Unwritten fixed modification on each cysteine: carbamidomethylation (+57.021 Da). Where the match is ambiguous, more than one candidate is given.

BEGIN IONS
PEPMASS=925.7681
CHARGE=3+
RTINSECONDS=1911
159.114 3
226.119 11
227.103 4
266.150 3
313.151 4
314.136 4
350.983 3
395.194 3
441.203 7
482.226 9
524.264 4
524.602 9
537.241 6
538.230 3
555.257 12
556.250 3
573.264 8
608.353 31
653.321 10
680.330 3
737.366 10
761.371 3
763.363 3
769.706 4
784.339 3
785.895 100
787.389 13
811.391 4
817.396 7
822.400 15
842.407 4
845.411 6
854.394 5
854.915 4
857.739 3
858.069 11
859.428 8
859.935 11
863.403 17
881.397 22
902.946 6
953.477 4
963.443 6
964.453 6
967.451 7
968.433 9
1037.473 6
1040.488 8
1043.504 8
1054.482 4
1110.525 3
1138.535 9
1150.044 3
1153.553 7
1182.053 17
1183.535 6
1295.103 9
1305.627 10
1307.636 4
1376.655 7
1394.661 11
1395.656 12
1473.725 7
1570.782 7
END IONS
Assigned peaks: 227.10: b2, 266.15: int. PPA, 314.14: int. PES, 608.35: y6, 653.32: y13++, 680.33: y14-NH3++, 737.37: y15++, 785.90: y16++, 859.43: y17++, 859.94: y17++ isotope, 902.95: y18++, 953.48: y19++, 1040.49: y21++, 1153.55: y23++, 1305.63: y13, 1473.73: y15, 1570.78: y16
Candidate peptides:
#1 [Acetyl]-SPTAAPESSTSFPPAPTSGMSHPPPAAR - good, 90%
Modified residues: acetylation on the N-terminus
Error: -5.2 ppm
Protein: UV excision repair protein RAD23 homolog A (RAD23A, P54725)
Position in protein: 92-119
Protein's organism: Homo sapiens
Stretches of unproven order: S1-P2, T3-A5, P6-E7, P14-A15, P16-H22, P23-R28

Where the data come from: Taxon: Homo sapiens. Acquired with HCD fragmentation.